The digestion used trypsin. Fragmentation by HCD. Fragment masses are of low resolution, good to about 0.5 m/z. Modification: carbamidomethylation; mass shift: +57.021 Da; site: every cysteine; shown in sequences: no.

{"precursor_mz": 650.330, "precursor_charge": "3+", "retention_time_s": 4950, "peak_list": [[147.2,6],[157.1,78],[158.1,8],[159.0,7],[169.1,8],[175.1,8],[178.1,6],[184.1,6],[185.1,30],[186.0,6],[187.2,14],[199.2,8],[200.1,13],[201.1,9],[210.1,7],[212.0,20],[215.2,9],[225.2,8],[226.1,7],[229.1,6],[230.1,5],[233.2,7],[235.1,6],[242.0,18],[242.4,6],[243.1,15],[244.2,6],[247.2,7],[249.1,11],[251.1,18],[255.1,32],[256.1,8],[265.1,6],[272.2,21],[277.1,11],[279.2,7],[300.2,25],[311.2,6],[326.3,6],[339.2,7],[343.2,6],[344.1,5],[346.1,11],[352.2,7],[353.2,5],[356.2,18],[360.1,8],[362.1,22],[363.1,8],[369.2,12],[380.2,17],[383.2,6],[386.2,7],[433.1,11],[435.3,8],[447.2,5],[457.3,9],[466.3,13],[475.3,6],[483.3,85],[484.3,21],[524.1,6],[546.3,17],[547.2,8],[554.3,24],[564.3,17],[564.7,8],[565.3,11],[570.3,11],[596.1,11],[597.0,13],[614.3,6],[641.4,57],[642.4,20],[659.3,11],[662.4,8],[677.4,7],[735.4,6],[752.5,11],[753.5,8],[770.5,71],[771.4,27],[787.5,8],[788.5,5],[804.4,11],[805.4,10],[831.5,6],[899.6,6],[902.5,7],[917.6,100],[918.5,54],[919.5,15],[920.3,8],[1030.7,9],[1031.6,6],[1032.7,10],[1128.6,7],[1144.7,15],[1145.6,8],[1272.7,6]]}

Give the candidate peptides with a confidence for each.
#1 AIDYTIQNIFESAPNPR - 99%

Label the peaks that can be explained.
mz,ion
157.1,y1-H2O or a2
175.1,y1
185.1,b2
255.1,y2-NH3
272.2,y2
300.2,b3
386.2,y3
435.3,a4
466.3,y4-NH3
483.3,y4
484.3,y4 iso1
546.3,b5-H2O
547.2,b5-H2O iso1
554.3,y5
564.3,b5
641.4,y6
642.4,y6 iso1
659.3,b6-H2O
677.4,b6
752.5,y7-H2O
770.5,y7
771.4,y7 iso1
787.5,b7-H2O
917.6,y8
918.5,y8 iso1
1030.7,y9
1031.6,y9 iso1
1032.7,b9
1144.7,y10
1145.6,y10 iso1
1272.7,y11

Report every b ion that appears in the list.
b2, b3, b5, b6 and b9.

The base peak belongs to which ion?
m/z 917.6 is due to y8, that is, the last 8 residues (FESAPNPR), charge 1+.

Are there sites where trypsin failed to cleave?
The peptide contains none.